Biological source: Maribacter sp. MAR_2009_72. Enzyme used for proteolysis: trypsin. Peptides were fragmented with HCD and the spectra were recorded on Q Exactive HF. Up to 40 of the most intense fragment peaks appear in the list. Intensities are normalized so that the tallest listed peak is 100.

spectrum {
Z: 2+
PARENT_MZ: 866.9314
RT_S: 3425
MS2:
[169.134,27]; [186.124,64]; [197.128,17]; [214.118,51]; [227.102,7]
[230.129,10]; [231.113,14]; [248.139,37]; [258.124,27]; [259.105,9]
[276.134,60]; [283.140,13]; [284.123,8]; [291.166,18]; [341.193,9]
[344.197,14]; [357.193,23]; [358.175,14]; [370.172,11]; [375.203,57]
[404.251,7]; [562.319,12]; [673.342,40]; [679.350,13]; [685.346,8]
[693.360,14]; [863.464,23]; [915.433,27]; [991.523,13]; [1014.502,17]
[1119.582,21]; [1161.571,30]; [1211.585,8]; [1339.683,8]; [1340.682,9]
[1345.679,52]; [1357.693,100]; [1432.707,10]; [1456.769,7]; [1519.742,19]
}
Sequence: NVSSPEGAQGLMSALSGK (prob. 0.99)
Theoretical neutral mass: 1731.8461 Da
Error: +1.2 ppm
Matched intensity: 41%
Bonds covered: 10 of 17
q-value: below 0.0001
Peak labels: {"a2": 186.124, "b2": 214.118, "internal-PE": 227.102, "b3-H2O": 283.140, "b3-NH3": 284.123, "y3": 291.166, "b4-H2O": 370.172, "y4": 404.251, "y6": 562.319, "y14²⁺": 673.342, "y7": 693.360, "y9": 863.464, "y10": 991.523, "y12": 1119.582, "y14": 1345.679, "y15": 1432.707, "y16": 1519.742}